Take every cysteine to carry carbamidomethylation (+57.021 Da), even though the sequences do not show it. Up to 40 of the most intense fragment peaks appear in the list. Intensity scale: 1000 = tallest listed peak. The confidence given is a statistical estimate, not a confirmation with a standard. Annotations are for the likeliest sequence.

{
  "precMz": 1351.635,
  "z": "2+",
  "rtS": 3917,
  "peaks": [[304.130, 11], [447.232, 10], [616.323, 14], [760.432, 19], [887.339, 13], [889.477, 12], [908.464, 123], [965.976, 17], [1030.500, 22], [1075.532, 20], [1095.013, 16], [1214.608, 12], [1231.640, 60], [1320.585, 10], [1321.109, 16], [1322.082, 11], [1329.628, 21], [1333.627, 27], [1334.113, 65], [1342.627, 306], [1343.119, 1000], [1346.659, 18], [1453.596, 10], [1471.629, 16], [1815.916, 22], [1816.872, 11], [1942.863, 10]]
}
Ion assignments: 447.232 -> y5 | 760.432 -> y8 +TVL | 889.477 -> y9 +E | 1075.532 -> y11 +GE | 1231.640 -> y12 +R | 616.323 -> y12 2+ | 1346.659 -> y13 +D | 1815.916 -> y17 | 908.464 -> y17 2+ | 965.976 -> y18 2+ +D | 1030.500 -> y19 2+ +E | 1095.013 -> y20 2+ +E | 887.339 -> b7 | 1471.629 -> b12 | 1214.608 -> y12-NH3 | 1329.628 -> y13-NH3 | 1453.596 -> b12-H2O | 1342.627 -> precursor-H2O 2+ | 1343.119 -> precursor-NH3 2+
Peptide call: QQQEEEDLNLEDRGEETVLGGGTR
Match probability: 90%
PTMs: none
Elemental formula: C108H176N34O47
Source protein: G patch domain-containing protein 4 (GPATCH4, Q5T3I0)
Protein positions: 340-363
Species: Homo sapiens
Neutral mass: 2701.255 Da

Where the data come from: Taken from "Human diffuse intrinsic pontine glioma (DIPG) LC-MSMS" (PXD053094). Taxon: Homo sapiens. Sample conditions: material: anti-Flag immunoprecipitate from whole-cell lysate; extract: Flag affinity pull-down, SDS-PAGE gel bands. enzyme=trypsin. Mass spectrometer: Q Exactive HF. Fragmentation method: HCD.